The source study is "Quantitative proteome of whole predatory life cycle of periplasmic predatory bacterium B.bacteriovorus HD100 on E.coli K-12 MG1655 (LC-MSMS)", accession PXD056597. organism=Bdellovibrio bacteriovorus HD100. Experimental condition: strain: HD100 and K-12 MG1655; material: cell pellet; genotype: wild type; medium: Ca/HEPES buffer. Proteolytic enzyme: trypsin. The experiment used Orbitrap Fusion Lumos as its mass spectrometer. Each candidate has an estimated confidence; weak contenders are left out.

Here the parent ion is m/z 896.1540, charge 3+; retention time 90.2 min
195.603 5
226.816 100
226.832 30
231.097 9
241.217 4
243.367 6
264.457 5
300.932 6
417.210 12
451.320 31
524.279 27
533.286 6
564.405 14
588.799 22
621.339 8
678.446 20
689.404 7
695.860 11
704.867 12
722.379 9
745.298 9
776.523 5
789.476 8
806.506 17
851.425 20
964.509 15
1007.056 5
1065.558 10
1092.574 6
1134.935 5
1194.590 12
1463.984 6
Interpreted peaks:
  451.320 y1 +K(tmtpro)
  564.405 y2 +L
  678.446 y3 +N
  806.506 y4 +Q
  621.339 b3 +(tmtpro)-MNA
  722.379 b4 +T
  851.425 b5 +E
  964.509 b6 +L
  1065.558 b7 +T
  1194.590 b8 +E
  789.476 y4-NH3
Peptide matches:
* (tmtpro)-MNATELTELTETELQNLK(tmtpro) - 99%
Modified residues: a TMTpro tag on the N-terminus and a TMTpro tag on K18; Calculated monoisotopic mass: 2685.4392 Da; Mass error: +0.4 ppm; Intensity explained: 36%; Precursor neutral mass: 2685.440 Da; Order not shown by the fragments: M1-A3, L9-L14